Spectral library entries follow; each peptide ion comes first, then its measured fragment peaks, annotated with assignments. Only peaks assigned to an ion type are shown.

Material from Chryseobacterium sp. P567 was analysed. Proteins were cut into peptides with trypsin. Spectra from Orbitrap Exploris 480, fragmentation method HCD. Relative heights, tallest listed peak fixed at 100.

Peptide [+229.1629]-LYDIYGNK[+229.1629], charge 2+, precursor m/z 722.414
136.08,8 "Y immonium";
230.17,100 "tag ion";
315.26,24 "a_1";
343.25,32 "b_1";
376.28,39 "y_1";
478.32,4 "a_2";
490.32,6 "y_2";
506.32,10 "b_2";
547.34,22 "y_3";
621.34,60 "b_3";
710.40,26 "y_4";
713.40,4 "p-H2O^2+";
734.43,16 "b_4";
823.49,26 "y_5";
869.50,3 "a_5";
897.49,11 "b_5";
938.51,14 "y_6";
954.52,5 "b_6";
1068.55,5 "b_7";
1101.57,21 "y_7"
Estimated confidence: secure, 99%

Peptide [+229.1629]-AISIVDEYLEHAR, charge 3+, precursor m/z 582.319
110.07,19 "H immonium";
136.08,70 "Y immonium";
175.12,24 "y_1";
192.11,8 "y_3^2+";
209.10,5 "internal HA";
215.10,12 "internal VD";
217.08,4 "internal DE-CO";
230.17,11 "tag ion";
245.08,12 "internal DE";
246.16,12 "y_2";
247.63,4 "y_4-H2O^2+";
249.10,4 "internal EH-H2O";
267.11,6 "internal EH";
273.21,3 "a_1";
301.21,14 "b_1";
313.17,6 "y_5^2+";
366.19,10 "y_3-NH3";
380.19,3 "internal LEH";
383.21,36 "y_3";
386.30,5 "a_2";
394.71,4 "y_6^2+";
414.29,26 "b_2";
450.22,4 "y_7-H2O^2+";
473.33,5 "a_3";
483.31,25 "b_3-H2O";
494.25,6 "y_4-H2O";
495.23,4 "y_4-NH3";
501.32,100 "b_3";
512.26,43 "y_4";
586.41,18 "a_4";
596.40,22 "b_4-H2O";
608.31,4 "y_5-NH3";
614.41,86 "b_4";
625.34,51 "y_5";
713.47,20 "b_5";
771.38,3 "y_6-NH3";
788.40,33 "y_6";
828.50,42 "b_6";
899.44,8 "y_7-H2O";
917.45,21 "y_7";
929.55,4 "a_7";
957.54,27 "b_7";
1015.45,4 "y_8-NH3";
1032.47,46 "y_8";
1120.61,5 "b_8";
1131.54,10 "y_9"
Estimated confidence: secure, 99%

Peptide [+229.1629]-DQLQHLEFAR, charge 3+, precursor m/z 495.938
110.07,100 "H immonium";
112.09,3 "R-NH3 immonium";
120.08,5 "F immonium";
158.09,6 "y_1-NH3";
175.12,19 "y_1";
215.14,2 "internal LE-CO";
223.16,7 "internal HL-CO";
229.13,6 "y_2-NH3";
230.17,6 "tag ion";
243.13,5 "internal LE";
246.16,4 "y_2";
251.15,5 "internal HL";
345.20,15 "b_1";
376.20,5 "y_3-NH3";
386.71,11 "y_6^2+";
390.20,2 "internal LEF";
393.22,17 "y_3";
417.72,5 "b_5-NH3^2+";
426.23,13 "b_5^2+";
441.73,2 "y_7-H2O^2+";
442.23,2 "y_7-NH3^2+";
445.26,8 "a_2";
473.26,61 "b_2";
482.77,2 "b_6^2+";
490.27,5 "p-NH3^3+";
504.26,5 "y_4-H2O";
505.24,2 "y_4-NH3";
522.27,44 "y_4";
538.78,2 "b_7-NH3^2+";
547.29,7 "b_7^2+";
558.34,14 "a_3";
586.34,40 "b_3";
618.33,2 "y_5-NH3";
635.35,56 "y_5";
686.40,11 "a_4";
697.37,2 "b_4-NH3";
714.40,53 "b_4";
755.38,2 "y_6-NH3";
772.41,30 "y_6";
851.46,3 "b_5";
883.44,6 "y_7-NH3";
900.47,5 "y_7"
Estimated confidence: secure, 99%

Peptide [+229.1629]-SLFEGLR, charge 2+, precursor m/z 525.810
112.09,11 "R-NH3 immonium";
120.08,41 "F immonium";
143.12,12 "internal GL-CO";
158.09,35 "y_1-NH3";
171.11,6 "internal GL";
175.12,98 "y_1";
230.17,58 "tag ion";
271.18,12 "y_2-NH3";
277.12,4 "internal FE";
289.21,8 "a_1";
317.20,26 "b_1";
328.20,10 "y_3-NH3";
345.22,60 "y_3";
402.29,10 "a_2";
430.29,37 "b_2";
457.24,5 "y_4-NH3";
474.27,5 "y_4";
516.81,15 "p-H2O^2+";
549.36,13 "a_3";
577.35,43 "b_3";
621.33,13 "y_5";
678.40,17 "a_4";
706.40,53 "b_4";
734.42,14 "y_6";
745.41,7 "b_5-H2O";
763.42,100 "b_5";
848.51,18 "a_6";
876.50,18 "b_6"
Estimated confidence: secure, 99%

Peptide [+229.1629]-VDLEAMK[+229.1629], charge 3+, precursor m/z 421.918
230.17,17 "tag ion";
254.16,4 "y_2^2+";
301.24,4 "a_1";
329.24,12 "b_1";
359.25,2 "y_1-NH3";
376.28,100 "y_1";
444.27,100 "b_2";
507.32,51 "y_2";
529.35,9 "a_3";
557.35,56 "b_3";
578.35,37 "y_3";
658.40,15 "a_4";
668.38,2 "b_4-H2O";
686.39,58 "b_4";
689.39,5 "y_4-H2O";
707.40,2 "y_4";
729.43,3 "a_5";
739.42,1 "b_5-H2O";
757.43,14 "b_5"
Estimated confidence: secure, 98%